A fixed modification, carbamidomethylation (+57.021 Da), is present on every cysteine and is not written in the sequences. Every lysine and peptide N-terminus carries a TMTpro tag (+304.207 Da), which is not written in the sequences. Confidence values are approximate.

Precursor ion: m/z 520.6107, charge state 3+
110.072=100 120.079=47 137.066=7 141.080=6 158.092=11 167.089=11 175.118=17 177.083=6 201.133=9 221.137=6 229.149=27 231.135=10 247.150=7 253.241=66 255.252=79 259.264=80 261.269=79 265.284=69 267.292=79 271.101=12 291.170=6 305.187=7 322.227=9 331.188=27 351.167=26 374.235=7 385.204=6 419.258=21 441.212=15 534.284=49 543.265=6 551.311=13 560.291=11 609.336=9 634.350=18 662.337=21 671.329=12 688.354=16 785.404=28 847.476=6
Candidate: NDQLPQHTFR
Match probability: 99%
Also possible: none
PTMs: only the fixed ones
Monoisotopic mass: 1558.8177 Da
Explained intensity: 34%
Cleavages seen: 7 of 9
From protein: Geranylgeranyl transferase type-2 subunit alpha (Rabggta, G3HDD1)
Precursor neutral mass: 1558.810 Da
Termini: one end was not made by the enzyme
Labelled peaks: 175.118 -> y1, 560.291 -> y4, 688.354 -> y5, 785.404 -> y6, 419.258 -> b1, 534.284 -> b2, 662.337 -> b3, 158.092 -> y1-NH3, 543.265 -> y4-NH3, 671.329 -> y5-NH3, 634.350 -> a3, 110.072 -> Imm-H, 120.079 -> Imm-F

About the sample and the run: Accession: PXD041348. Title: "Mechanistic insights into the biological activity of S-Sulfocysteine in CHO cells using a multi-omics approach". Organism: Cricetulus griseus. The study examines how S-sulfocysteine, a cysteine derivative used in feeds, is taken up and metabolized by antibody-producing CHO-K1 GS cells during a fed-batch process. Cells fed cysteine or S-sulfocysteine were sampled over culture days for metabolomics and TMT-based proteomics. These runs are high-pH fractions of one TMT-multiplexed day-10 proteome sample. Experimental condition: run type: fraction series; strain: CHO-K1 GS; material: cells; extract: tryptic peptides, high pH reversed-phase fraction; fraction: fraction 2. The digesting enzyme was trypsin. Instrument for these spectra: timsTOF Pro.